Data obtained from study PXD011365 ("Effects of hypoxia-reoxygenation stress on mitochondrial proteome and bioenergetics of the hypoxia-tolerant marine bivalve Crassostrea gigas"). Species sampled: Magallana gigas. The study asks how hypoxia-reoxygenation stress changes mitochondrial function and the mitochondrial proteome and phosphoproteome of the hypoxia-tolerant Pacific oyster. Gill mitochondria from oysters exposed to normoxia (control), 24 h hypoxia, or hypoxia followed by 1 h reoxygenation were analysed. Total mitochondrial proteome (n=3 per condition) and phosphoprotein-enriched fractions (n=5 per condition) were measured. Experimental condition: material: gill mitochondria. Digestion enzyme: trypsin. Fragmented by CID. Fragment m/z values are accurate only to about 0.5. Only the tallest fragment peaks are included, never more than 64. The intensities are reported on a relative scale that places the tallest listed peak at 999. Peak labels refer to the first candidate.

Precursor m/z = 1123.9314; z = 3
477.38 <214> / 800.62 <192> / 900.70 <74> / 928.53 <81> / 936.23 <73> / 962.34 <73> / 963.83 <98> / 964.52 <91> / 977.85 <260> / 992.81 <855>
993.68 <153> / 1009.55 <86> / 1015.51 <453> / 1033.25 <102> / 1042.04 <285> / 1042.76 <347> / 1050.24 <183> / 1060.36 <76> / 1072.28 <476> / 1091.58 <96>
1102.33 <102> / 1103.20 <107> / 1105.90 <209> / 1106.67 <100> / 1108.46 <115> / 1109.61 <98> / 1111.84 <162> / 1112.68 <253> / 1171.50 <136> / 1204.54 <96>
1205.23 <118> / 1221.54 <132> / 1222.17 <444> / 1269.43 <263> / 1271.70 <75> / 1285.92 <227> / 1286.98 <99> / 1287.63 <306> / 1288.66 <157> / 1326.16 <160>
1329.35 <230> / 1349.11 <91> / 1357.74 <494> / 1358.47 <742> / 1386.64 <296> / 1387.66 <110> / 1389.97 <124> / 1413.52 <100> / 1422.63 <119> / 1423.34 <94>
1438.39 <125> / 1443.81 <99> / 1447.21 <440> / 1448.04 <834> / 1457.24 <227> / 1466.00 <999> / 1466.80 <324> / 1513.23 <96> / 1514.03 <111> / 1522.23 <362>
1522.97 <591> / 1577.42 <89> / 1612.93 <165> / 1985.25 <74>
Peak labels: 477.38 y5, 962.34 y9, 1091.58 y10, 1287.63 y12, 1443.81 y14, 900.70 y17++, 936.23 y18++, 1050.24 y20++, 1171.50 y22++, 1221.54 y23++, 1285.92 y24++, 1329.35 y25++, 1357.74 y26++, 1422.63 y27++, 1466.00 y28++, 977.85 y28+++, 1522.23 y29++, 1015.51 y29+++, 1072.28 y31+++, 928.53 b10, 1271.70 b13, 963.83 b19++, 1042.04 b21++, 1204.54 b24++, 1269.43 b25++, 1326.16 b26++, 1389.97 b27++, 1447.21 b28++, 1513.23 y29-H2O++, 1033.25 b21-H2O++, 1438.39 b28-H2O++, 800.62 y15++ or b9, 992.81 y19++ or b20++, 1386.64 y13 or b14, 1288.66 y12 M+1
Putative peptide: GVGIISEGSKTIEDIAAERGVPVEEIQDTSAAK
Confidence: 90%
Elemental formula: C143H241N39O54 | Calculated monoisotopic mass: 3368.7311 Da | Error: +12.2 ppm | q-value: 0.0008 | Protein: Sodium/potassium-transporting ATPase subunit alpha (CGI_10005591, K1R0L4) | Stretches of unproven order: G1-V2, G3-I4, I12-E13, D14-I15, A17-R19, G20-V21, P22-V23, T29-K33